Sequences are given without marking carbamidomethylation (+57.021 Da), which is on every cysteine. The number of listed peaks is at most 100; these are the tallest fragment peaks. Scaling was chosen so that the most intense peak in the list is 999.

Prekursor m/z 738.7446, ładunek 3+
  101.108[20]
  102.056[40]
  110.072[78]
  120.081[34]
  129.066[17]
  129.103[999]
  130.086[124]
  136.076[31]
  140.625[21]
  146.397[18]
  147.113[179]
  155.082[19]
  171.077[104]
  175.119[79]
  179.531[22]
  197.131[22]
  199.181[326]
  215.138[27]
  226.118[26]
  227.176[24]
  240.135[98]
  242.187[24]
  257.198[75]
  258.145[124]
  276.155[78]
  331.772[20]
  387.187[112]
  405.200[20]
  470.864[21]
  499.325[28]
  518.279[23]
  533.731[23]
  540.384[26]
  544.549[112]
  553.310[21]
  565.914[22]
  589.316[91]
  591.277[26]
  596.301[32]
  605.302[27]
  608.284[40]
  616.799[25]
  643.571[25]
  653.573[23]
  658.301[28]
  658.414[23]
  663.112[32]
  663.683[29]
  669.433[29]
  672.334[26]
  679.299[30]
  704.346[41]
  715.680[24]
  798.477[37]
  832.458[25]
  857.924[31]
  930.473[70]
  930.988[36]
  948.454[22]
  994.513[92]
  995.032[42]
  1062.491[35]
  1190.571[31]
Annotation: y1 +K (147.11), y2 +E (276.16), y3 +E (405.20), y4 +I (518.28), y5 +A (589.32), y6 +D (704.35), y9 +DDK (1062.49), y10 +K (1190.57), y16 2+ (930.47), y17 2+ +K (994.51), b2 +II (227.18), b4 2+ +KK (242.19), y1-H2O (129.10), y1-NH3 (130.09), y2-H2O (258.15), y3-H2O (387.19), y15-NH3 2+ (857.92), a2 (199.18), int. IKKE (499.33), immonium K (101.11), immonium E (102.06)
Likeliest peptide: IIKKELGLEKDDKDAIEEK
Est. probability: 0.99
Lower-ranked matches: -
Chemical formula: C97H168N24O34 | Calculated mass: 2213.2155 Da | Matched intensity: 63% | Protein: Lon protease homolog, mitochondrial (LONP1, P36776) | Position in protein: 402-420

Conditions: Origin (species): Homo sapiens. Sample conditions: material: peripheral blood mononuclear cells; treatment: inflammatory stimulation; extract: cytoplasmic protein fraction; method: Q Exactive, shotgun LC-MS/MS. The protein sample was treated with trypsin for digestion. Precursor fragmentation: HCD.